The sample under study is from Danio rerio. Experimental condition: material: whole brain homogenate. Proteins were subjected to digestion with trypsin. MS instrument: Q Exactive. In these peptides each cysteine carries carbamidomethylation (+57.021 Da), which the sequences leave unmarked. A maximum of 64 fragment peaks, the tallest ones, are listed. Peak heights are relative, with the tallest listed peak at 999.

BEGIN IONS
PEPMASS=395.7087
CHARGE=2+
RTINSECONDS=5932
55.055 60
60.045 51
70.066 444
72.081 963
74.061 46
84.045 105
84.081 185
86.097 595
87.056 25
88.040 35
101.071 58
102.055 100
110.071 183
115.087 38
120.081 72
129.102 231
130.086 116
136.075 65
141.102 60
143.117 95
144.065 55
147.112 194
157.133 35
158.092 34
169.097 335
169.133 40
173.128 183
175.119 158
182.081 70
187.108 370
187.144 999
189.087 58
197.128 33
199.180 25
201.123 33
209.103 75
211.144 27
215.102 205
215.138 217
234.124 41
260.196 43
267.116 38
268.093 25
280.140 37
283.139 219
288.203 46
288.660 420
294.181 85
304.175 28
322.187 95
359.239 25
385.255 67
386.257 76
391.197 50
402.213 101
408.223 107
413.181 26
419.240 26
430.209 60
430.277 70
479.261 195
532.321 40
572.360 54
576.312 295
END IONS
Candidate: VDPANFK - very high
PTMs: none
Monoisotopic mass: 789.4021 Da
Share of listed intensity explained: 48%
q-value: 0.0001
What each peak is: 70.066 -> P immonium | 72.081 -> V immonium | 84.081 -> K-NH3 immonium | 87.056 -> N immonium | 88.040 -> D immonium | 120.081 -> F immonium | 129.102 -> y1-H2O | 130.086 -> y1-NH3 | 147.112 -> y1 | 187.108 -> a2 | 215.102 -> b2 | 283.139 -> int PAN | 288.660 -> y5++ | 294.181 -> y2 | 391.197 -> y3-NH3 | 408.223 -> y3 | 430.209 -> int PANF | 479.261 -> y4 | 576.312 -> y5